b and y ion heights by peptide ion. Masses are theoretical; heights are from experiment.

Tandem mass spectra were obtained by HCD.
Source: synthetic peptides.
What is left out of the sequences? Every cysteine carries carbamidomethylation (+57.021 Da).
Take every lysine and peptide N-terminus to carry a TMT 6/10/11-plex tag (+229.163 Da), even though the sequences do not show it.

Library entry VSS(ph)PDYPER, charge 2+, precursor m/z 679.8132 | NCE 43
175.12 [629] <y1>
304.16 [30] <y2>
329.24 [380] <b1>
401.21 [230] <y3>
416.27 [140] <b2>
564.28 [999] <y4>
776.36 [100] <y6>
795.35 [30] <b5>

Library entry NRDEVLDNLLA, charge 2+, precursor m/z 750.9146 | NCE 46
203.14 [110] <y2>
316.22 [80] <y3>
344.21 [90] <b1>
422.23 [220] <b5^2>
478.77 [210] <b6^2>
500.31 [210] <b2>
536.29 [999] <b7^2>
593.31 [260] <b8^2>
615.34 [240] <b3>
744.38 [290] <b4>
843.45 [230] <b5>
956.54 [130] <b6>
1071.56 [879] <b7>
1185.61 [260] <b8>

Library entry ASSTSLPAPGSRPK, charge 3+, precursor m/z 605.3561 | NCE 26
301.21 [278] <b1>
376.28 [74] <y1>
388.24 [130] <b2>
435.77 [555] <y6^2>
473.33 [426] <y2>
475.27 [92] <b3>
519.82 [999] <y8^2>
576.32 [111] <b4>
619.87 [166] <y10^2>
663.35 [574] <b5>
671.37 [407] <b12^2>
713.91 [259] <y12^2>
757.43 [481] <y13^2>
776.44 [851] <b6>
870.54 [407] <y6>
941.57 [92] <y7>
944.53 [333] <b8>
1038.63 [407] <y8>

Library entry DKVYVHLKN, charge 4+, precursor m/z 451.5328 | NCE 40
345.20 [50] <b1>
351.73 [110] <b2^2>
370.73 [30] <y4^2>
400.91 [30] <b6^3>
401.27 [440] <b3^2>
482.80 [999] <b4^2>
490.32 [270] <y2>
532.33 [569] <b5^2>
600.86 [80] <b6^2>
603.40 [140] <y3>
740.46 [40] <y4>
801.52 [30] <b3>
964.59 [40] <b4>
1063.66 [20] <b5>

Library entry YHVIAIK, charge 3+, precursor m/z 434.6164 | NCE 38
265.65 [290] <b2^2>
315.18 [80] <b3^2>
371.73 [20] <b4^2>
376.28 [450] <y1>
393.23 [350] <b1>
489.36 [270] <y2>
530.29 [999] <b2>
560.40 [460] <y3>
629.36 [160] <b3>
673.48 [110] <y4>
742.44 [10] <b4>

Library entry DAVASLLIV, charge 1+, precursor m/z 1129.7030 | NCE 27
345.20 [60] <b1>
416.23 [60] <b2>
515.30 [220] <b3>
586.34 [220] <b4>
673.37 [250] <b5>
786.46 [509] <b6>
899.54 [999] <b7>
1012.62 [749] <b8>

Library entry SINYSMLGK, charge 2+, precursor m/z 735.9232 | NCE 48
317.20 [999] <b1>
376.28 [140] <y1>
430.29 [250] <b2>
433.30 [270] <y2>
544.33 [380] <b3>
546.38 [100] <y3>
677.42 [40] <y4>
707.39 [120] <b4>
764.45 [40] <y5>
794.42 [120] <b5>
925.47 [20] <b6>
927.52 [10] <y6>

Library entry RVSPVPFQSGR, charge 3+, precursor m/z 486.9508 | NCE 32
175.12 [70] <y1>
193.64 [40] <b1^2>
232.14 [10] <y2>
243.17 [10] <b2^2>
286.69 [80] <b3^2>
319.17 [50] <y3>
335.22 [80] <b4^2>
346.18 [160] <y6^2>
384.75 [310] <b5^2>
386.27 [20] <b1>
433.28 [100] <b6^2>
447.23 [150] <y4>
506.81 [80] <b7^2>
570.84 [80] <b8^2>
572.37 [30] <b3>
594.30 [240] <y5>
614.36 [30] <b9^2>
642.87 [40] <b10^2>
669.42 [30] <b4>
691.35 [999] <y6>
768.49 [160] <b5>
790.42 [30] <y7>
887.47 [80] <y8>
974.51 [20] <y9>
1012.61 [20] <b7>
1073.57 [20] <y10>

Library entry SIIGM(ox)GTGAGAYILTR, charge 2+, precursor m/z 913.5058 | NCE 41
175.12 [460] <y1>
276.17 [100] <y2>
317.20 [999] <b1>
389.25 [80] <y3>
430.29 [629] <b2>
502.33 [60] <y4>
543.37 [260] <b3>
600.39 [230] <b4>
665.40 [40] <y5>
736.44 [40] <y6>
747.43 [40] <b5>
793.46 [70] <y7>
804.45 [20] <b6>
864.49 [40] <y8>
905.50 [20] <b7>
921.52 [300] <y9>
962.52 [10] <b8>
1022.56 [50] <y10>
1079.58 [250] <y11>
1090.58 [20] <b10>
1161.61 [20] <b11>

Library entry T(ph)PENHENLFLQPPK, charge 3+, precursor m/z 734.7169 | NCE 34
237.17 [40] <y2^2>
285.69 [150] <y3^2>
376.28 [529] <y1>
411.18 [200] <b1>
444.69 [90] <b5^2>
473.33 [400] <y2>
508.24 [20] <b2>
509.22 [170] <b6^2>
566.24 [699] <b7^2>
570.38 [999] <y3>
622.78 [569] <b8^2>
637.28 [30] <b3>
696.31 [240] <b9^2>
698.44 [70] <y4>
751.32 [50] <b4>
752.86 [70] <b10^2>
811.52 [70] <y5>
816.88 [30] <b11^2>
888.38 [20] <b5>
958.59 [50] <y6>
1017.42 [20] <b6>

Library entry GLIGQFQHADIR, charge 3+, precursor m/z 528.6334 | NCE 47
175.12 [450] <y1>
287.19 [350] <b1>
288.20 [819] <y2>
306.17 [90] <y5^2>
400.28 [999] <b2>
403.23 [110] <y3>
474.27 [250] <y4>
513.36 [450] <b3>
570.38 [360] <b4>
611.33 [200] <y5>
698.44 [290] <b5>
739.38 [30] <y6>
845.51 [30] <b6>
886.45 [30] <y7>
973.57 [10] <b7>
1071.53 [10] <y9>

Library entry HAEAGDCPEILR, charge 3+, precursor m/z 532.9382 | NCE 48
175.12 [410] <y1>
184.12 [200] <b1^2>
219.64 [100] <b2^2>
284.16 [250] <b3^2>
288.20 [120] <y2>
314.19 [40] <y5^2>
319.68 [80] <b4^2>
348.19 [20] <b5^2>
367.23 [999] <b1>
401.29 [240] <y3>
405.70 [30] <b6^2>
438.27 [420] <b2>
530.33 [210] <y4>
567.31 [310] <b3>
627.38 [450] <y5>
638.35 [70] <b4>
695.37 [50] <b5>
787.41 [90] <y6>
810.39 [110] <b6>
902.44 [20] <y7>
959.46 [20] <y8>
1030.50 [10] <y9>